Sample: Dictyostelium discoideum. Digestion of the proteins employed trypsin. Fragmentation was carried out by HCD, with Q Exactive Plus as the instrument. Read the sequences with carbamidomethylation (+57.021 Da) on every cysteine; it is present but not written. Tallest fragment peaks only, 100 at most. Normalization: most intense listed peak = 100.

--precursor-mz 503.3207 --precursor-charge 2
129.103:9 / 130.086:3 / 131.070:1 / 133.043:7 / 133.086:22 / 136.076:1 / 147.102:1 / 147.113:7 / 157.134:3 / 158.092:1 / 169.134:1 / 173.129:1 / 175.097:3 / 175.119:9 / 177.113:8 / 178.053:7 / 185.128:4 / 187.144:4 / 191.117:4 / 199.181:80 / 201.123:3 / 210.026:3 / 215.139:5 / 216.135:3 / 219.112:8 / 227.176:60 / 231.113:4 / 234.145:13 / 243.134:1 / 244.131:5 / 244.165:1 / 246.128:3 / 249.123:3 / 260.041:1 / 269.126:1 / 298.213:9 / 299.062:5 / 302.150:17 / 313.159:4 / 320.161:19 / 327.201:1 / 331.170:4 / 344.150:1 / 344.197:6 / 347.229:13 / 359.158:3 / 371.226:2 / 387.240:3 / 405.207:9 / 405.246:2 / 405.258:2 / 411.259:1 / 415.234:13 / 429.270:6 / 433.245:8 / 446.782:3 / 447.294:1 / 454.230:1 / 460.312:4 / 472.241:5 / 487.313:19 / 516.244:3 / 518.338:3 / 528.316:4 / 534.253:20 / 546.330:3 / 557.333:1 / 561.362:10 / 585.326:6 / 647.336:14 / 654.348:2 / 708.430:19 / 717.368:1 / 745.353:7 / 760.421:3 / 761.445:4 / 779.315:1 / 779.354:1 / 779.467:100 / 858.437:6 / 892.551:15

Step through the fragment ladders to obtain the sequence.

Precursor at m/z 503.3207 and 2+, hence neutral mass 1004.627 Da.

y series, read from the C-terminus, starting from water plus a proton (19.018):
y1 147.113: +128.095 = K
y2 234.145: +87.032 = S
y3 347.229: +113.084 = L/I
y4 460.312: +113.083 = L/I
y5 561.362: +101.050 = T
y6 708.430: +147.068 = F
y7 779.467: +71.037 = A
y8 892.551: +113.084 = L/I
MH+ exceeds the last y ion by 113.08, corresponding to L/I

From a start of one proton (1.007), the b ions read from the N-terminal end:
b2 227.176: +226.169 = maybe L/I + L/I
b3 298.213: +71.037 = A
b5 546.330: +248.117 = a gap that fits F + T (order open)

The sequence assigned to this spectrum is ILAFTIISK, and its computed mass is 1004.627 Da. The ladders do not distinguish L from I.

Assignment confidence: 99%
Fragment annotation:
147.113: y1 +K
234.145: y2 +S
347.229: y3 +I
460.312: y4 +I
561.362: y5 +T
708.430: y6 +F
779.467: y7 +A
892.551: y8 +L
446.782: y8++
227.176: b2 +IL
298.213: b3 +A
546.330: b5 +FT
129.103: y1-H2O
130.086: y1-NH3
216.135: y2-H2O
528.316: b5-H2O
199.181: a2
157.134: LA-CO internal
173.129: IS-CO internal
185.128: LA internal
187.144: TI-CO internal
191.117: AF-CO internal
201.123: IS internal
215.139: TI internal
219.112: AF internal
231.113: FT-H2O internal
249.123: FT internal
302.150: AFT-H2O internal
320.161: AFT internal
433.245: LAFT internal